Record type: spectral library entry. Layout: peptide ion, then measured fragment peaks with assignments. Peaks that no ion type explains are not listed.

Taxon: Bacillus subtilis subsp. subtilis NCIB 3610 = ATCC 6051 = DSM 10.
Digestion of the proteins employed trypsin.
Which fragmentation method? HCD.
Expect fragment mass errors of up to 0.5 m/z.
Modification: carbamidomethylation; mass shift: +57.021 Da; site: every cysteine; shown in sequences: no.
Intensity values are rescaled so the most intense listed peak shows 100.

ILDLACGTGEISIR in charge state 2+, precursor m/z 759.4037
(227.1,34) b2
(342.2,93) b3
(375.2,17) y3
(455.1,12) b4
(488.2,25) y4
(526.1,11) b5
(674.2,21) y6
(775.2,13) y7
(832.3,45) y8
(833.4,30) y8 M+1
(992.7,100) y9
(1063.5,65) y10
(1064.5,12) y10 M+1
(1176.5,15) y11
Assignment confidence: very high, 99%